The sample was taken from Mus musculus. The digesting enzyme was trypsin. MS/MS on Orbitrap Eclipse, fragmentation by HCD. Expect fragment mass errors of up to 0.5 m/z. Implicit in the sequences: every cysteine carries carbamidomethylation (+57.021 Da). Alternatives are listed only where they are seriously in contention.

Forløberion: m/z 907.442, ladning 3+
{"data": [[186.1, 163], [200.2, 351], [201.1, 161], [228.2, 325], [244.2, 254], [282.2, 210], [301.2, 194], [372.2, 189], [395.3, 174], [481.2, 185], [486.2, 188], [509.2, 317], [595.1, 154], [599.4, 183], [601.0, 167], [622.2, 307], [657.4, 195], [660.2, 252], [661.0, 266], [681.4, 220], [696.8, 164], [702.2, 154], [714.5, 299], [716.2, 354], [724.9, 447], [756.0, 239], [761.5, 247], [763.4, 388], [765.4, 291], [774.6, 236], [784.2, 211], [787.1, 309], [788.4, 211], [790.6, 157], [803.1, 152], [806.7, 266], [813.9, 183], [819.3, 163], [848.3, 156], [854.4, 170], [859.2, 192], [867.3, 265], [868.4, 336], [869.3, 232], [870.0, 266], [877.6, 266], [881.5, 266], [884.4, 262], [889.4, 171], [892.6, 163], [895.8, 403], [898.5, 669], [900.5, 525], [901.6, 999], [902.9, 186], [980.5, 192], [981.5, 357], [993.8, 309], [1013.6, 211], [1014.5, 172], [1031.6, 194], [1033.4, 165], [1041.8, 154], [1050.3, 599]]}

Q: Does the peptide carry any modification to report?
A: No, none to report.

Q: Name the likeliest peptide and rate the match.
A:
1. NLSGHLLSASDDHTVCLWDINAGPK, probability 99%

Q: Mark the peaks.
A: 200.2 is a2 | 228.2 is b2 | 244.2 is y2 | 301.2 is y3 | 372.2 is y4 or b4 | 486.2 is y5 | 509.2 is b5 | 599.4 is y6 | 714.5 is y7 | 724.9 is b14 2+ | 756.0 is y13 2+ | 765.4 is b15-H2O 2+ | 774.6 is b15 2+ | 803.1 is y22 3+ | 854.4 is b16 2+ | 900.5 is y8 | 901.6 is precursor-H2O 3+ | 993.8 is y18 2+ | 1013.6 is y9 | 1014.5 is y9 13C | 1050.3 is y19 2+

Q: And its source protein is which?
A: Histone-binding protein RBBP7 (Rbbp7, Q60973), residues 187 to 211.

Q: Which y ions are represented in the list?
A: y2, y3, y5, y6, y7, y8, y9, y13, y18, y19 and y22.

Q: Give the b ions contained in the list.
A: b2, b5, b14, b15 and b16.

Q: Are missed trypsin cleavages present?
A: None were missed.